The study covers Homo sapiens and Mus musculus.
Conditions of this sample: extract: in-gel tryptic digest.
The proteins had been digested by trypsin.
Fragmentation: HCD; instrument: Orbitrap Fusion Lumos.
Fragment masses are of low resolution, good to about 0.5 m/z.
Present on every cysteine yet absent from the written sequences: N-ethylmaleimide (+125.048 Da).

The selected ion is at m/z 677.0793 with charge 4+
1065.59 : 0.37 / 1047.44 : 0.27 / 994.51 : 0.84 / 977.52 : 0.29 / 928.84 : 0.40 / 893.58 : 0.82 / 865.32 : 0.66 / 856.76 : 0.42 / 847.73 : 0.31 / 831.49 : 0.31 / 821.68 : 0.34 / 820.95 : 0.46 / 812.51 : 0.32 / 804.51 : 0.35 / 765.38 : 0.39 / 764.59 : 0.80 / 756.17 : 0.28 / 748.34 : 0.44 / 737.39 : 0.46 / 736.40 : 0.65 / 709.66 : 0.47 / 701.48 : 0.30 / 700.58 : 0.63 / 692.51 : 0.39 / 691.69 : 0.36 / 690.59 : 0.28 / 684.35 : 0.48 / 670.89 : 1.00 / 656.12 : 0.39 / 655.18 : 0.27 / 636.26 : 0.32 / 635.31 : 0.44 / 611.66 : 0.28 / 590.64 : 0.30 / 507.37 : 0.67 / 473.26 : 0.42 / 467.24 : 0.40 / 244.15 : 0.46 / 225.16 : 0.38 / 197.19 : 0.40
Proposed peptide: [+42.0106]-RLQEDKEQMAQQLAEETQGFQR, probability 0.75
Neutral mass: 2704.288 Da
Marked peaks: 994.51 = y8+, 764.59 = b12++, 507.37 = y4+, 865.32 = y7+, 736.40 = y6+, 700.58 = b11++, 684.35 = b5+, 820.95 = b13++, 635.31 = y5+, 856.76 = b14++, 1065.59 = y9+, 812.51 = b6+, 756.17 = y19+++ or b12-NH3++, 1047.44 = y9-H2O+